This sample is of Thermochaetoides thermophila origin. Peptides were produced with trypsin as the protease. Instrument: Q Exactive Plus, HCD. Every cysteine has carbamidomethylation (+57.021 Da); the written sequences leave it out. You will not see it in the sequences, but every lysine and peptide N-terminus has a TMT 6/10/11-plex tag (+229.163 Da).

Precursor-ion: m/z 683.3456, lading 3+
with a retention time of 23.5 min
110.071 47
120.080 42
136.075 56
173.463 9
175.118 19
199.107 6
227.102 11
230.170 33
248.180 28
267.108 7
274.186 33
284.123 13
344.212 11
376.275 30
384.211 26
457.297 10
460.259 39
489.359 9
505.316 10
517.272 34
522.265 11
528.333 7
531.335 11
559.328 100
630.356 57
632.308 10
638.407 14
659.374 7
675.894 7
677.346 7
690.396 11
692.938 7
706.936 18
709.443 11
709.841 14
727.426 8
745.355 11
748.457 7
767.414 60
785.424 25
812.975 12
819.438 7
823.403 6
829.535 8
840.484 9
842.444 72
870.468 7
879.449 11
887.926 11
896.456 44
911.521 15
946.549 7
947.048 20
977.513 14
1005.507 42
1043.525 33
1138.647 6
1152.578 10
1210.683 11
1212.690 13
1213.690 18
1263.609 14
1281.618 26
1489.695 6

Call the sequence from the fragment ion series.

The precursor has m/z 683.3456 and charge 3+, which gives a neutral mass of 2047.015 Da.

Stepping through the y ions from the C-terminus, beginning from water plus a proton (19.018):
y1 175.118: +156.100 = R
y2 274.186: +99.068 = V
y4 517.272: +243.086 = maybe D + Q, or E + N, or G + W; order not shown
y5 630.356: +113.084 = L/I
y6 767.414: +137.058 = H
y7 896.456: +129.042 = E
y8 1043.525: +147.069 = F
y10 1263.609: +220.084 = maybe G + Y; order not shown
y12 1489.695: +226.086 = maybe E + P; order not shown
Step from the final y ion to the whole peptide (MH+): 558.33 = unidentified residues

b series, N-terminal end first, starting from the mass of a proton (1.007):
b2 460.259: +459.252 = maybe E + T, after taking off the terminal +229.16; order not shown
b3 559.328: +99.069 = V
b5 785.424: +226.096 = maybe E + P; order not shown
b6 842.444: +57.020 = G
b7 1005.507: +163.063 = Y
b8 1152.578: +147.071 = F
b9 1281.618: +129.040 = E

So far the sequence reads <459.252>V<226.096>GYFEHL<243.086>VR, with masses in place of the unread parts. L is written for L/I.

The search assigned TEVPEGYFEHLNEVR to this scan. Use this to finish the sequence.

459.252 Da is [TMT6plex]-TE, whose residues add up to 459.253.
226.096 Da is PE, whose residues add up to 226.095.
243.086 Da is NE, whose residues add up to 243.086.
Calculated mass 2047.021 Da; observed 2047.015 Da.

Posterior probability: 99%
Peak assignments:
110.071	Imm-H
120.080	Imm-F
136.075	Imm-Y
175.118	y1+
199.107	internal PE-CO
227.102	internal PE
230.170	cleaved tag
267.108	internal EH
274.186	y2+
284.123	internal PEG
384.211	y6++
460.259	b2+
517.272	y4+
522.265	y8++
531.335	a3+
559.328	b3+
630.356	y5+
632.308	y10++
677.346	p-H2O+++
709.841	b10++
745.355	y12++
767.414	y6+
785.424	b5+
823.403	b12++
842.444	b6+
887.926	b13++
896.456	y7+
977.513	a7+
1005.507	b7+
1043.525	y8+
1152.578	b8+
1263.609	y10+
1281.618	b9+
1489.695	y12+